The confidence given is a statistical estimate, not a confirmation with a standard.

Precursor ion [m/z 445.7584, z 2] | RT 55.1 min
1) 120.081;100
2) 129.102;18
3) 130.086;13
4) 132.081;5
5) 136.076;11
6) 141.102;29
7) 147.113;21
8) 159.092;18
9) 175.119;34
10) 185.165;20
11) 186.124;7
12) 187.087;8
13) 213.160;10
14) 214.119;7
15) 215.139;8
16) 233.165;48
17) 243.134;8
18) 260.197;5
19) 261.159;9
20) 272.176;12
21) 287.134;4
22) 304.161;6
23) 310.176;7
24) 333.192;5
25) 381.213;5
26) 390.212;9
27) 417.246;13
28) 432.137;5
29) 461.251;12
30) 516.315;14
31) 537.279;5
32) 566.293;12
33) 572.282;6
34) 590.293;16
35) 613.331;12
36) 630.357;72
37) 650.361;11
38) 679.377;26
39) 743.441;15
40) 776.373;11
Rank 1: FLNVIER
Reliability: confident, 99%
Other candidates: none in contention
Elemental formula: C41H67N11O11
Share of listed intensity explained: 59%
Backbone bonds with an ion: 6 of 6
Protein's organism: Homo sapiens
Neutral mass: 889.502 Da
Order not fixed by the main ion series: none
Assignments:
1) 120.081;100 "imm. F"
2) 129.102;18 "?"
3) 130.086;13 "?"
4) 132.081;5 "?"
5) 136.076;11 "?"
6) 141.102;29 "?"
7) 147.113;21 "?"
8) 159.092;18 "?"
9) 175.119;34 "y1"
10) 185.165;20 "internal VI-CO"
11) 186.124;7 "internal NV-CO"
12) 187.087;8 "?"
13) 213.160;10 "internal VI"
14) 214.119;7 "internal NV"
15) 215.139;8 "internal IE-CO"
16) 233.165;48 "a2"
17) 243.134;8 "internal IE"
18) 260.197;5 "?"
19) 261.159;9 "b2"
20) 272.176;12 "?"
21) 287.134;4 "y2-NH3"
22) 304.161;6 "y2"
23) 310.176;7 "?"
24) 333.192;5 "?"
25) 381.213;5 "?"
26) 390.212;9 "?"
27) 417.246;13 "y3"
28) 432.137;5 "?"
29) 461.251;12 "?"
30) 516.315;14 "y4"
31) 537.279;5 "?"
32) 566.293;12 "?"
33) 572.282;6 "?"
34) 590.293;16 "?"
35) 613.331;12 "y5-NH3"
36) 630.357;72 "y5"
37) 650.361;11 "?"
38) 679.377;26 "?"
39) 743.441;15 "y6"
40) 776.373;11 "?"
Apparently also in the isolation window: LWEAGWK [z=2] - y1 147.11, y2 333.19, y3 390.21, y4 461.25, y5 590.29, y6 776.37

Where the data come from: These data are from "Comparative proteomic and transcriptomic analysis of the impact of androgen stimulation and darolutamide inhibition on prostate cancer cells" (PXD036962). Species sampled: Homo sapiens. Peptides were generated by digestion with trypsin. The mass spectrometer used was Q Exactive Plus, with HCD as the fragmentation method.